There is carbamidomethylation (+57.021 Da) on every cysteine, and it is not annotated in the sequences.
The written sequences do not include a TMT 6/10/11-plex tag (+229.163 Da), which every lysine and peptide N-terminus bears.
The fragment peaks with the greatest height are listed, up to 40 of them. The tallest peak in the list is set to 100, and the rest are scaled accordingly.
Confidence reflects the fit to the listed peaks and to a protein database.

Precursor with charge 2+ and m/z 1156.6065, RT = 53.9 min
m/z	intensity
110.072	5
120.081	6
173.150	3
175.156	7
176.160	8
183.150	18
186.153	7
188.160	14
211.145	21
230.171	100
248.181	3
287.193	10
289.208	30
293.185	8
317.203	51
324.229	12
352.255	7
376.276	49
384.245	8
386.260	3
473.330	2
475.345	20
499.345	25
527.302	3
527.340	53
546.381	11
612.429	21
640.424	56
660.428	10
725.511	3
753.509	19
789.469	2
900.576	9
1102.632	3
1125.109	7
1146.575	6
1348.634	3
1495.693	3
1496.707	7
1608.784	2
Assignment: SPLIIFSDCNM(+15.99)ENAVK
Certainty: 99%
Alternative assignments: nothing close
PTMs: oxidation on M11
Formula: C95[13C]8H168N22[15N]2O31S2
Bonds covered: 11 of 15
Neutral mass: 2311.198 Da
Peak assignments: 376.28 [y1], 475.35 [y2], 546.38 [y3], 660.43 [y4], 789.47 [y5], 317.20 [b1], 527.34 [b3], 640.42 [b4], 753.51 [b5], 900.58 [b6], 1102.63 [b8], 1146.58 [y8-CH4SO], 1348.63 [y10-CH4SO], 1608.78 [y12-CH4SO], 289.21 [a1], 386.26 [a2], 499.35 [a3], 612.43 [a4], 725.51 [a5], 183.15 [PL-CO internal], 211.15 [PL internal], 324.23 [PLI internal], 120.08 [immonium F], 230.17 [whole tag]

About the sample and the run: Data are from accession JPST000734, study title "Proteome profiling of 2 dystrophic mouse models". The material is from Mus musculus. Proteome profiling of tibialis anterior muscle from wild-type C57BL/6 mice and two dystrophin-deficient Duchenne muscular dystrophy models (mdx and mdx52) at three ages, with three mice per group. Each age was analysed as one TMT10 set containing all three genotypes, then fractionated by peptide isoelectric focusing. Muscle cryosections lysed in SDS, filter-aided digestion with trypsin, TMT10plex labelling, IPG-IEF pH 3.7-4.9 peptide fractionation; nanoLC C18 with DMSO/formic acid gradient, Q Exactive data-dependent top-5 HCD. Experimental condition: strain: C57BL/6 background; material: tibialis anterior muscle; health: mixed: healthy and Duchenne muscular dystrophy models; multiplexed genotypes: wild type, mdx, mdx52 (3 mice each); fraction: IEF fraction 42. Proteolysis: trypsin. Acquisition: HCD on Q Exactive.